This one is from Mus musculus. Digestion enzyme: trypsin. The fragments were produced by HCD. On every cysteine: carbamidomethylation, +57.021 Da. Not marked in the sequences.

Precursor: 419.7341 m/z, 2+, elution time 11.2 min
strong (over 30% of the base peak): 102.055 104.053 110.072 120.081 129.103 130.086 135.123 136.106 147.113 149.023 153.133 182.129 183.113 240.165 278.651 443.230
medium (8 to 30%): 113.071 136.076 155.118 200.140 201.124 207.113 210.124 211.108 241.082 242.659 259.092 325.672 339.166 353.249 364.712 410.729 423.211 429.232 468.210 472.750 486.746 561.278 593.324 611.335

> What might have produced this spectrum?
QVEELSK(+6.02)
Certainty: 99%

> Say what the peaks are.
153.13 is y1 | 240.17 is y2 | 353.25 is y3 | 611.34 is y5 | 135.12 is y1-18 | 136.11 is y1-17 | 593.32 is y5-18 | 210.12 is b2-18 | 211.11 is b2-17 | 339.17 is b3-18 | 468.21 is b4-18 | 200.14 is a2 | 410.73 is p-18^2 | 102.06 is E immonium

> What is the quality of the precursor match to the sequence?
theoretical_mz=419.7342; error=-0.3 ppm.

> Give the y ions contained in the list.
y1, y2, y3 and y5.

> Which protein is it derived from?
Angiogenic factor with G patch and FHA domains 1 (Aggf1, Q7TN31), residues 71 to 77 (other genes whose proteins hold it: 1).

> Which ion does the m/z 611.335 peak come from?
Peak m/z 611.335 -> y5: the last 5 residues (EELSK), charge 1+.